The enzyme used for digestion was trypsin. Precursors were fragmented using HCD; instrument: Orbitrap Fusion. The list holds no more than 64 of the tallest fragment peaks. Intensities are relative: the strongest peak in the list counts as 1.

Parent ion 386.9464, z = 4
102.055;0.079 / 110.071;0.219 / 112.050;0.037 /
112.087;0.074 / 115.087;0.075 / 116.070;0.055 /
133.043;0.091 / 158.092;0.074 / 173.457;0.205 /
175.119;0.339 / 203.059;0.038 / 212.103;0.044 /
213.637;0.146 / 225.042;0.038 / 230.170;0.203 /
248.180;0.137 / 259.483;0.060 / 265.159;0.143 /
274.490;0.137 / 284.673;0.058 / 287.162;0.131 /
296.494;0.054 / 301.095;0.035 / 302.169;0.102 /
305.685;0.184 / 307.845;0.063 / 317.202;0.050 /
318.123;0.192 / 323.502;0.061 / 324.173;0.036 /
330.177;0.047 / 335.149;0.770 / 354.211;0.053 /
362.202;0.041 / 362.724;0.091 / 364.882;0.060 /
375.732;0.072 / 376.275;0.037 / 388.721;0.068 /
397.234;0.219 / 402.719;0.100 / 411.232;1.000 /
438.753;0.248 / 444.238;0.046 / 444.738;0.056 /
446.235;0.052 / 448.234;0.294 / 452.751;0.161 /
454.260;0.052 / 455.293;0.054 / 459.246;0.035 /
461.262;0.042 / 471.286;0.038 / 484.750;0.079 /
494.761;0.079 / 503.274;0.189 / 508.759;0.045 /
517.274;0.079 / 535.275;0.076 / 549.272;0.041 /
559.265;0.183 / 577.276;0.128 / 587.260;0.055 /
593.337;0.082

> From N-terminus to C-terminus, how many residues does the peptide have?
Number of residues: 10.

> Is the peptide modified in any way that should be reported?
Yes. Modification list: a TMT 6/10/11-plex tag on the N-terminus, oxidation on M6 and carbamidomethylation on C9.

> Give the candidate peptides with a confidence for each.
1) [+229.1629]-SHRPNM[+15.9949]ELC[+57.0215]R	99%

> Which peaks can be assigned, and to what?
- y(1), 175.12
- y(2), 335.15
- y(3), 448.23
- y(4), 577.28
- b(1), 317.20
- b(2), 454.26
- b(3)²⁺, 305.69
- b(4)²⁺, 354.21
- b(5)²⁺, 411.23
- b(5)³⁺, 274.49
- b(6)²⁺, 484.75
- b(6)³⁺, 323.50
- b(7)²⁺, 549.27
- y(1)-NH3, 158.09
- y(2)-NH3, 318.12
- y(4)-H2O, 559.27
- b(3)-NH3, 593.34
- b(5)-NH3²⁺, 402.72
- internal PN, 212.10
- imm(E), 102.06
- imm(H), 110.07
- imm(R-NH3), 112.09
- imm(C(cam)), 133.04
- cleaved tag, 230.17